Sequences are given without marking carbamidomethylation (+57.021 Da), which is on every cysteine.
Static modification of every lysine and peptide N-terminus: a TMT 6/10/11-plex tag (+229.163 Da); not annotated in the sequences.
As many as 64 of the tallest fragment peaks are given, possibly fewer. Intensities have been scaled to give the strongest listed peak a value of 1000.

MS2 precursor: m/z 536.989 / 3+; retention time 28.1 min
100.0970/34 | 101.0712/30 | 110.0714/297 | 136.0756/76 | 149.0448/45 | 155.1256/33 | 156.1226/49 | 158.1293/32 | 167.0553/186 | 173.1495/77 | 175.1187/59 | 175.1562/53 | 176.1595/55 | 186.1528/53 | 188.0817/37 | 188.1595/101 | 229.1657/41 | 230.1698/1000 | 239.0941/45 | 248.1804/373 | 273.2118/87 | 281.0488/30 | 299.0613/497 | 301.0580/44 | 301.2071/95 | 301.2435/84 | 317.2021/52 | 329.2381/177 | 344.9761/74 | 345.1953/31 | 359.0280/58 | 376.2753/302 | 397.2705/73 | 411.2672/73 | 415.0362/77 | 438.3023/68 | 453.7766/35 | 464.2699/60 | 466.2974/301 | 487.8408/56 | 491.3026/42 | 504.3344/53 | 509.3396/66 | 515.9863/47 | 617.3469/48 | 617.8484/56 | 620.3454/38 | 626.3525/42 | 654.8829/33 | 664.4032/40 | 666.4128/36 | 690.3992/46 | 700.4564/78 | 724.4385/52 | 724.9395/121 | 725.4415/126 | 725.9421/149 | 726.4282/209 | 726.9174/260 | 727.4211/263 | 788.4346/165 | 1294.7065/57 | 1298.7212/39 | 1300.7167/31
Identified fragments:
- y1, 376.2753
- y2, 491.3026
- y3, 620.3454
- y5, 788.4346
- y7^2, 654.8829
- b1, 301.2071
- b2, 464.2699
- b3^2, 411.2672
- b7^2, 617.3469
- a1, 273.2118
- imm(Y), 136.0756
- whole tag, 230.1698
- b7^2 13C, 617.8484
Leading candidate: AYKPAEDK
Est. probability: 0.90
Theoretical neutral mass: 1607.9491 Da
Explained intensity: 29%
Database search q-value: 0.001
Organism: Oreochromis niloticus
Order not fixed by the main ion series: P4-A5

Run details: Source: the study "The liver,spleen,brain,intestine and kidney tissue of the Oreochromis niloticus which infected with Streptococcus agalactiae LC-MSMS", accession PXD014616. Species: Oreochromis niloticus niloticus. The sample: fraction: 10. Enzymatic digestion was performed using trypsin. The fragmentation method was HCD, and the measurements were made on Q Exactive.